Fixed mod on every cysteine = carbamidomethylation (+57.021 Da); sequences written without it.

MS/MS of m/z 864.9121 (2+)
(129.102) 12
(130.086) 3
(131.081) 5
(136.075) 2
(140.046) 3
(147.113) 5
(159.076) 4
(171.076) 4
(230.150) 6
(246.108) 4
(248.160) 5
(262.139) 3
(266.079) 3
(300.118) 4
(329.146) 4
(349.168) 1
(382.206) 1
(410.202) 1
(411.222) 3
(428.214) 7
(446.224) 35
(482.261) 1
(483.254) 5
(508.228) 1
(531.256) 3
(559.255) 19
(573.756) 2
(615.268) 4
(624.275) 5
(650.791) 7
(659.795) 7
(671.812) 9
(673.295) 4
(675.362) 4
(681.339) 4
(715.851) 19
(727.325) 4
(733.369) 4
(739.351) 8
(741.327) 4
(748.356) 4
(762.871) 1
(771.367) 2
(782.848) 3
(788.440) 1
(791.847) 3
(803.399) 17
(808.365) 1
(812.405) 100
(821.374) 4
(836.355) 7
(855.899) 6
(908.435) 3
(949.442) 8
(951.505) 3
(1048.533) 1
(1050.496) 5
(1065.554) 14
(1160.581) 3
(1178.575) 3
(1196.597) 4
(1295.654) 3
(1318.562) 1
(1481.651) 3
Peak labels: [(147.113, "y1"), (248.160, "y2"), (411.222, "y3"), (482.261, "y4"), (771.367, "y7"), (908.435, "y8"), (671.812, "y11²⁺"), (808.365, "y14²⁺"), (821.374, "b7"), (508.228, "b9²⁺"), (573.756, "b10²⁺"), (624.275, "b11²⁺"), (1318.562, "b12"), (659.795, "b12²⁺"), (1481.651, "b13"), (741.327, "b13²⁺"), (791.847, "b14²⁺"), (129.102, "y1-H2O"), (130.086, "y1-NH3"), (230.150, "y2-H2O"), (615.268, "b11-H2O²⁺"), (650.791, "b12-H2O²⁺"), (782.848, "b14-H2O²⁺"), (855.899, "p-H2O²⁺"), (136.075, "Y immonium")]
Assignment: LASDYRDHGMTAYTK 0.90
PTMs: none
Formula: C74H113N21O25S
Error: +9.2 ppm
Bond coverage: 10 of 14
Source protein: isocitrate lyase (NEMVEDRAFT_v1g179675, A7RM89)
Order not fixed by the main ion series: A2-D4, Y5-D7

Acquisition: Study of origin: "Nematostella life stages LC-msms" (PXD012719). The sample analysed here came from Nematostella vectensis. Digest: trypsin. Fragmentation by HCD; spectra measured on Q Exactive.